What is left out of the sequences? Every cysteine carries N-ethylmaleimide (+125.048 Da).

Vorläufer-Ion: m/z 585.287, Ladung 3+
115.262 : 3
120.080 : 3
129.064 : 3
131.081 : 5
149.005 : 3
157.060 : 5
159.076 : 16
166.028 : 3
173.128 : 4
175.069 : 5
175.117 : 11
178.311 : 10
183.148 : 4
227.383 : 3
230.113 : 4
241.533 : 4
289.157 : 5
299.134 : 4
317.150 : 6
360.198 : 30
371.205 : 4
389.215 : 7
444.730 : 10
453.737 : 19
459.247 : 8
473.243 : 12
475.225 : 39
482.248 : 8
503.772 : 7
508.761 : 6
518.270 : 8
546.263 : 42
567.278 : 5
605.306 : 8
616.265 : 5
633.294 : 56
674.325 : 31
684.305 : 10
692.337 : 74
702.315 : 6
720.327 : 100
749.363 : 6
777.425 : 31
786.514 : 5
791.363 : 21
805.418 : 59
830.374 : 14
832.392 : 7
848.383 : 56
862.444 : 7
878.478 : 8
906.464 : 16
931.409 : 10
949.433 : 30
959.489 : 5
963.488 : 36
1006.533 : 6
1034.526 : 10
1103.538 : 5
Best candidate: VRDFSSITGASSADANR - 0.99
Modified residues: none | Elemental formula: C71H116N24O28 | Calculated monoisotopic mass: 1752.8391 Da | Intensity explained: 87% | Bonds covered: 13 of 16 | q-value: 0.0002 | Neutral mass: 1752.839 Da | Residues whose order the peaks leave open: V1-D3, A15-N16
Ion assignments: 120.08 b2-NH3++ | 129.06 int(GA) | 131.08 int(TG-CO) | 157.06 int(SS-H2O) | 159.08 int(TG) | 175.07 int(SS) | 175.12 y1 | 230.11 int(TGA) | 317.15 y6++ | 360.20 y3 | 371.21 b3 | 444.73 b8-H2O++ | 453.74 b8++ | 473.24 b9-H2O++ | 475.23 y4 | 482.25 b9++ | 508.76 b10-H2O++ | 518.27 b4 | 546.26 y5 | 605.31 b5 | 616.27 y6-NH3 | 633.29 y6 | 674.33 b6-H2O | 692.34 b6 | 702.32 y7-H2O | 720.33 y7 | 777.43 a7 | 791.36 y8 | 805.42 b7 | 830.37 y9-H2O | 848.38 y9 | 878.48 a8 | 906.46 b8 | 949.43 y10 | 963.49 b9 | 1006.53 a10 | 1034.53 b10 | 1103.54 b11-H2O

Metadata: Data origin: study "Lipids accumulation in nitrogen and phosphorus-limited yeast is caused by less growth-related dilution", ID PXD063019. Organisms in this study: Yarrowia lipolytica and Rhodotorula toruloides. Experimental condition: strain: IFO0880; material: cells; method: label-free data-dependent acquisition, Orbitrap Fusion Lumos. The digestion used trypsin. Fragmentation method: HCD.